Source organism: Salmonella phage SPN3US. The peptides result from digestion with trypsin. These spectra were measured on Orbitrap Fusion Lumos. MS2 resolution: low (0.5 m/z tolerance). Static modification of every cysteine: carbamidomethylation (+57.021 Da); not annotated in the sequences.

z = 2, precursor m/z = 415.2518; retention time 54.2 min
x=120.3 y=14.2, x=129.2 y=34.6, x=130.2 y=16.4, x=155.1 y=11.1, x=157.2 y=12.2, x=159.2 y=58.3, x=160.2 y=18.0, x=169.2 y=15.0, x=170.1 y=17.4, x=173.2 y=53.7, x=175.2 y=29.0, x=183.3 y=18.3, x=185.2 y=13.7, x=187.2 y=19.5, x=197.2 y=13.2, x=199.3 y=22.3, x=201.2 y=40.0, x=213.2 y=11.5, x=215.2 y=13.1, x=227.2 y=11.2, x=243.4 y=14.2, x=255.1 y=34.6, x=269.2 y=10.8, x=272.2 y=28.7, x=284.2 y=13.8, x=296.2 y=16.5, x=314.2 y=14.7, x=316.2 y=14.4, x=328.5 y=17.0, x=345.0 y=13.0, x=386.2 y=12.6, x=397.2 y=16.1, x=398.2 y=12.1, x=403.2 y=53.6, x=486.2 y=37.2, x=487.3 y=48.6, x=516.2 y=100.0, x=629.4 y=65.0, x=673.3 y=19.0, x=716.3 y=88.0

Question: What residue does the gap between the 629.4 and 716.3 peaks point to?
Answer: Spacing 86.9 -> serine (S), residue mass 87.0.

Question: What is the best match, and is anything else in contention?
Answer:
1. LSIIMPR 99%

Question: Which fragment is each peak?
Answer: 516.2 y4; 716.3 y6; 629.4 y5; 173.2 a2; 403.2 y3; 201.2 b2; 175.2 y1; 272.2 y2; 296.2 b3-H2O; 314.2 b3; 386.2 y3-NH3; 157.2 y1-H2O

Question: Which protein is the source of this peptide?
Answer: Uncharacterized protein (SPN3US_0087, G5DEI0), residues 136 to 142.

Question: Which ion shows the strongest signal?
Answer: m/z 516.2 = y4; the last 4 residues (IMPR), charge 1+.

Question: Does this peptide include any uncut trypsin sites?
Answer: No site was missed.